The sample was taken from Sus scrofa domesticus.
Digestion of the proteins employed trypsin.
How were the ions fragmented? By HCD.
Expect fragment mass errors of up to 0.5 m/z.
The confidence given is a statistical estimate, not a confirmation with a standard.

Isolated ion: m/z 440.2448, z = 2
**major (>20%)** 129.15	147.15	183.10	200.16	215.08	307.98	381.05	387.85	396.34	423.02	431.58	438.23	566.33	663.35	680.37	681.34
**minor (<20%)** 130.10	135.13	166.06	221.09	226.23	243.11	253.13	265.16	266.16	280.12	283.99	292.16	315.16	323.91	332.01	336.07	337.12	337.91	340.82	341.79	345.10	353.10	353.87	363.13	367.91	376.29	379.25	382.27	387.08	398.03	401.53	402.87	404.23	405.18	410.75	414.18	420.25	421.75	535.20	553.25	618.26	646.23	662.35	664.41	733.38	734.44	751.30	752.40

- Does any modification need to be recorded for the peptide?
  No modifications to list.

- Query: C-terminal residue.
  Residue: lysine (K).

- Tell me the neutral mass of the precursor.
  Computed: 878.475 Da. Method: (m/z − 1.00728) × 2.

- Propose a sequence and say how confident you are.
  AQNKGPHK
Posterior probability: 99%

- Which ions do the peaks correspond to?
  147.15: y1
381.05: y3
438.23: y4
566.33: y5
680.37: y6
340.82: y6(2+)
200.16: b2
733.38: b7
129.15: y1-H2O
266.16: y2-H2O
363.13: y3-H2O
663.35: y6-NH3
183.10: b2-NH3
664.41: y6-NH3 isotope

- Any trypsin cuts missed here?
  1 (after K4).